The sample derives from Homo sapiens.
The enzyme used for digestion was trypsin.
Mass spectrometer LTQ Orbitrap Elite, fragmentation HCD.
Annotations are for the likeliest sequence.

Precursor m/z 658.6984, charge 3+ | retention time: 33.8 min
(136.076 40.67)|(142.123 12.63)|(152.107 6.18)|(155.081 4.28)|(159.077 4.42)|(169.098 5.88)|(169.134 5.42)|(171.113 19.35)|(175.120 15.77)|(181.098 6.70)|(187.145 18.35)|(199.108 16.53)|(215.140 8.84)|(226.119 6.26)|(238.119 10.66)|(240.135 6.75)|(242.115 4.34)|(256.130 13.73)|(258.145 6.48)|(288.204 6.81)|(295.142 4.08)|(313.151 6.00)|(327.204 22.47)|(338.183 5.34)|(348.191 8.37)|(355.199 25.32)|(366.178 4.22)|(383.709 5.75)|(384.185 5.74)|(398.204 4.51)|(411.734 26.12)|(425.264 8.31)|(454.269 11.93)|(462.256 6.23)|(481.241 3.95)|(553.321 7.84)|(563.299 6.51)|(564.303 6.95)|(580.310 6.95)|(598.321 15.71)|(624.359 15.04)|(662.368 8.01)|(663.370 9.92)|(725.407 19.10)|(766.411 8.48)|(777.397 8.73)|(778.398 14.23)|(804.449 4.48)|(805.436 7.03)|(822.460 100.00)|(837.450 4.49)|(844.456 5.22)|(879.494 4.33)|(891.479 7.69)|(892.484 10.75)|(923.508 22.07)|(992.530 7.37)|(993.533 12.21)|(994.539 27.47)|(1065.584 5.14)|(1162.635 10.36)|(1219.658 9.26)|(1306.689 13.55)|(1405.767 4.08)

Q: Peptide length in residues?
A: Peptide length = 20 residues.

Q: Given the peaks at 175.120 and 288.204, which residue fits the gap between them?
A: A gap of 113.084 fits leucine or isoleucine (L/I), residue mass 113.084.

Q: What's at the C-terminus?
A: R, that is, arginine.

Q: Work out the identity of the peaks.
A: {"y1 +R": 175.12, "y2 +L": 288.20, "y3 +H": 425.26, "y4 +Q": 553.32, "y5 +A": 624.36, "y6 +T": 725.41, "y7 +P": 822.46, "y7^2": 411.73, "y8 +T": 923.51, "y8^2": 462.26, "y9 +A": 994.54, "y10 +A": 1065.58, "y11 +P": 1162.64, "y12 +G": 1219.66, "y13 +S": 1306.69, "y14 +V": 1405.77, "b2 +LT": 215.14, "y7-H2O": 804.45, "y7-NH3": 805.44, "a2": 187.15, "GP internal": 155.08, "TG internal": 159.08, "PA internal": 169.10, "TP-CO internal": 171.11, "TP-H2O internal": 181.10, "TP internal": 199.11, "GPA internal": 226.12, "PTG-H2O internal": 238.12, "PAA internal": 240.14, "SGP internal": 242.12, "PTG internal": 256.13, "TGV internal": 258.15, "SGPA internal": 313.15, "PTGV internal": 355.20, "PTAQ internal": 398.20, "PTGVV internal": 454.27}

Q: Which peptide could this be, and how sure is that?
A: LTPTGVVSGPAATPTAQHLR
Confidence in the match: almost certain

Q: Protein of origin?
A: Transcriptional coactivator YAP1 (YAP1, P46937), residues 142 to 161.